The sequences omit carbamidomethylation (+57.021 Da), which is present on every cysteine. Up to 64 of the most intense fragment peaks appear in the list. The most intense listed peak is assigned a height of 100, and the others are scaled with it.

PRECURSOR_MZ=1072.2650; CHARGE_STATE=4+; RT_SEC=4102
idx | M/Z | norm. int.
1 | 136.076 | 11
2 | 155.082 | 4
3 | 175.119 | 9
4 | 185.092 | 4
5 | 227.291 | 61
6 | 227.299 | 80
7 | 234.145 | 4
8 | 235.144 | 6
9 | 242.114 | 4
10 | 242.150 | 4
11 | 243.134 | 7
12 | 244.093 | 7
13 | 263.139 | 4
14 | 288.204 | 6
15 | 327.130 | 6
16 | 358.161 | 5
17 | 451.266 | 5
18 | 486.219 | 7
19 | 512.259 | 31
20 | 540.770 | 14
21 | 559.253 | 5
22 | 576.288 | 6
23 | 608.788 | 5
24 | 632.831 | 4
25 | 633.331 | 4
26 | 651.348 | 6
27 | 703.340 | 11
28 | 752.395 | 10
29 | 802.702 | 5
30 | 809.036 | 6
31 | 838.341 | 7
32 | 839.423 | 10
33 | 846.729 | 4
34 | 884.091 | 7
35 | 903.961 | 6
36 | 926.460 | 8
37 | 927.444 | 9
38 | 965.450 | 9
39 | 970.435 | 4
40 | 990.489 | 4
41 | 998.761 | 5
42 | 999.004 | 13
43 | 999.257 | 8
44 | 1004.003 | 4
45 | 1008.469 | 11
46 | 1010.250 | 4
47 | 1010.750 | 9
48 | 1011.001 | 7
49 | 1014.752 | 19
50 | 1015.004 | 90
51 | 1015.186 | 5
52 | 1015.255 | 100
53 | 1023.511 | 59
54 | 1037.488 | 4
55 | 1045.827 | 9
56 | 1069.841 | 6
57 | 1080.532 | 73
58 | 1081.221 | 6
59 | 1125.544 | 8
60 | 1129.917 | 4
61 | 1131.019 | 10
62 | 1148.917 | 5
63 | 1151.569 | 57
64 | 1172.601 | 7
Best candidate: VYQDM[+15.9949]GQPLSHYLVSSSHNTYLLEDQLAGPSSTEAYIR, 90%
Theoretical neutral mass: 4285.0274 Da
Precursor error: +0.8 ppm
Organism: Homo sapiens
Measured neutral mass: 4285.031 Da
Interpreted peaks: 136.076 [immonium Y] | 175.119 [y1] | 235.144 [a2] | 242.114 [internal-GPS] | 242.150 [internal-LAG] | 263.139 [b2] | 288.204 [y2] | 358.161 [internal-LED] | 451.266 [y3] | 486.219 [internal-LEDQ] | 512.259 [y9++] | 540.770 [y10++] | 576.288 [y11++] | 632.831 [y12++] | 633.331 [y5-H2O] | 651.348 [y5] | 752.395 [y6] | 838.341 [b7] | 839.423 [y7] | 884.091 [b23+++] | 926.460 [y8] | 965.450 [b25+++] | 1023.511 [y9] | 1045.827 [b27+++] | 1080.532 [y10] | 1131.019 [b20++] | 1151.569 [y11]

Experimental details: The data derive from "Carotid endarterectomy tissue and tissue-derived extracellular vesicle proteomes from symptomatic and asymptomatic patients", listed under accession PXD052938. The sample was sourced from Homo sapiens. The proteins were cleaved with trypsin. The instrument in this experiment was Orbitrap Exploris 480; ions were fragmented by HCD.